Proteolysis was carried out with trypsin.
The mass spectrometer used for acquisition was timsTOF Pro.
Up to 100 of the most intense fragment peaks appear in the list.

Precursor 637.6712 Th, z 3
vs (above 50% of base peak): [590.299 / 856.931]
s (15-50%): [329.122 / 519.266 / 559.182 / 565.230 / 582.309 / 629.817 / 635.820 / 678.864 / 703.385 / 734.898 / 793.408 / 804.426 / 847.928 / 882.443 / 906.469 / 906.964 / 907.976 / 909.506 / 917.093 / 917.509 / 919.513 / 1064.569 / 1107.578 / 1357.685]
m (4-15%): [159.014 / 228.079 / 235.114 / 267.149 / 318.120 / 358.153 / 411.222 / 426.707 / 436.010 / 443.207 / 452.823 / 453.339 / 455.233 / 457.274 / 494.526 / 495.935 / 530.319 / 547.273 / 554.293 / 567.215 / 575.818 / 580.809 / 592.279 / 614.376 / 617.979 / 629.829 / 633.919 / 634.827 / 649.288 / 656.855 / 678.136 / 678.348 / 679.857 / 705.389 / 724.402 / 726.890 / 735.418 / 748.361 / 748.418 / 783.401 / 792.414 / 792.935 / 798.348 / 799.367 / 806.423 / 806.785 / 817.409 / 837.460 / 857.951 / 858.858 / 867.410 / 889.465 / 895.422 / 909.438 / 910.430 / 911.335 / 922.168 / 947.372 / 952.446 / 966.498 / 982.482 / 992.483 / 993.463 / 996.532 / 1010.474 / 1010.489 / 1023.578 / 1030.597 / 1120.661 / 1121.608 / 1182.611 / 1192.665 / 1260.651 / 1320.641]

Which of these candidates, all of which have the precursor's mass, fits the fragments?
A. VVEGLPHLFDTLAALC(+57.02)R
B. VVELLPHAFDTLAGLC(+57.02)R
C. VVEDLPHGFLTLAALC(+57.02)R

VVEDLPHGFLTLAALC(+57.02)R, choice C. Count the b and y ions that match: 9 for A, 5 for B and 14 for C.

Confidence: 99%
Fragment matches:
856.931 y15^2
590.299 y5
519.266 y4
734.898 y13^2
804.426 y7
847.928 y15-H2O^2
1107.578 b10
906.964 y16^2+i
1064.569 y9
703.385 y6
906.469 y16^2
917.509 y8
792.414 y14^2
443.207 b4
1121.608 y10
358.153 int. EDL
629.829 y11^2
455.233 int. HGFL
318.120 y2-NH3
678.348 y12^2
554.293 b10^2
783.401 y14-H2O^2